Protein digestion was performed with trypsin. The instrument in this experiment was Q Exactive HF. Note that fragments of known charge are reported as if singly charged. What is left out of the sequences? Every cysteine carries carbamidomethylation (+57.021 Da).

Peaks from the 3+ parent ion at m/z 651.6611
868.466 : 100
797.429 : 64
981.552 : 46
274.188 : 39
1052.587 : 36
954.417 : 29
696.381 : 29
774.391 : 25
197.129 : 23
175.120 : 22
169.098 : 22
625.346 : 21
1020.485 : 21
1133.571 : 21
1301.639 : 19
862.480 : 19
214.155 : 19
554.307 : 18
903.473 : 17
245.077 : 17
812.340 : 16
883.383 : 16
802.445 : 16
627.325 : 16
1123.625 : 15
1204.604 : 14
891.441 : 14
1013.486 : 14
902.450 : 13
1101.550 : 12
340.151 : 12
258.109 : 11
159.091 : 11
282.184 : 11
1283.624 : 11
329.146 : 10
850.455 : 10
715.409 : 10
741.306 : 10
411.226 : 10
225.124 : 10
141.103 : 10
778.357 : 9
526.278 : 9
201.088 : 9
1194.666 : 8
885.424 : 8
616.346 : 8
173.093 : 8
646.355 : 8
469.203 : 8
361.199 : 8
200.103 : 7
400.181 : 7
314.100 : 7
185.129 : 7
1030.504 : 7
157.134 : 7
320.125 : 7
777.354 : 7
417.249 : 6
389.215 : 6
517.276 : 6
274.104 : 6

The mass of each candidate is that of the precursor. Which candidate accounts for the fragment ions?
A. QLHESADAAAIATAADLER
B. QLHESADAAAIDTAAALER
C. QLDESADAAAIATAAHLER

Selected: C, QLDESADAAAIATAAHLER. Series b and y, matched ions: 2 for A, 2 for B and 11 for C.

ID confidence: confident
Assignments: {"175.120": "y1 +R", "417.249": "y3 +LE", "554.307": "y4 +H", "625.346": "y5 +A", "696.381": "y6 +A", "797.429": "y7 +T", "868.466": "y8 +A", "981.552": "y9 +I", "1052.587": "y10 +A", "1123.625": "y11 +A", "1194.666": "y12 +A", "850.455": "y8-H2O", "225.124": "b2-NH3", "340.151": "b3-NH3", "741.306": "b7-H2O", "812.340": "b8-H2O", "883.383": "b9-H2O", "954.417": "b10-H2O", "214.155": "a2", "157.134": "AI-CO internal", "173.093": "AT internal", "185.129": "AI internal", "245.077": "DE internal", "258.109": "ADA internal", "274.104": "SAD internal", "329.146": "ADAA internal"}